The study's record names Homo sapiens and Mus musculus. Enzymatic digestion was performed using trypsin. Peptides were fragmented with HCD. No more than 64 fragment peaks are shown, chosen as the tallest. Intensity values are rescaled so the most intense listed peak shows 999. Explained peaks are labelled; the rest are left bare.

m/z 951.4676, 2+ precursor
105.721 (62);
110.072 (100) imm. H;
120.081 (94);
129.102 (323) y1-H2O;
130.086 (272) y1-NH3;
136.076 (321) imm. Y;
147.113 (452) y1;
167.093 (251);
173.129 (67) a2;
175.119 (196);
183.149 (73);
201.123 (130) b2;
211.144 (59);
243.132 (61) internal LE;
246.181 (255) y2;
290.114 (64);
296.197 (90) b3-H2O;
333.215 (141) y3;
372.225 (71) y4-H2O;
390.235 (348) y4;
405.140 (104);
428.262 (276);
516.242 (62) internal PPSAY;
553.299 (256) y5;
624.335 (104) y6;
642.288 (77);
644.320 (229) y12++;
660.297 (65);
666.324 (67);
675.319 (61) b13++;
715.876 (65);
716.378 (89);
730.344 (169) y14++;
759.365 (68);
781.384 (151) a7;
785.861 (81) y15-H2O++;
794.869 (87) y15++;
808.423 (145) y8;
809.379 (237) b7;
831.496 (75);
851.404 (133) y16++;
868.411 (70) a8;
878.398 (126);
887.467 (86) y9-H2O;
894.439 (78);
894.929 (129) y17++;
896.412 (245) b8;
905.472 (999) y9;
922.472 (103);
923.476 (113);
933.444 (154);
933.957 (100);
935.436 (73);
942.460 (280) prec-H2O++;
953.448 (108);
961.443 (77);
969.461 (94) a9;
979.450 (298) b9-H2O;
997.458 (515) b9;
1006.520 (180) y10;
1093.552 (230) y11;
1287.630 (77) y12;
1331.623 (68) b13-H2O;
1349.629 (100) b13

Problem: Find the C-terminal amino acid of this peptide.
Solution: That is lysine (K).

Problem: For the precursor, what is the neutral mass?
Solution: 1900.921 Da, obtained as 2 × (m/z − 1.00728).

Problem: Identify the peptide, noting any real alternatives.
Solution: LSLEGDH(cam)STPPSAYGSVK
Match confidence: 90%

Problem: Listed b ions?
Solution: b2, b7, b8, b9 and b13.

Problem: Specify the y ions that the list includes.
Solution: y1, y2, y3, y4, y5, y6, y8, y9, y10, y11, y12, y14, y15, y16 and y17.

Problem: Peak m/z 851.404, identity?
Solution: The peak at m/z 851.404 is the ion y16++, which here means the last 16 residues (LEGDHSTPPSAYGSVK), charge 2+.

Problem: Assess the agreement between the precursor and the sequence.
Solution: Since the calculated m/z is 951.4656, the error works out to +2.1 ppm.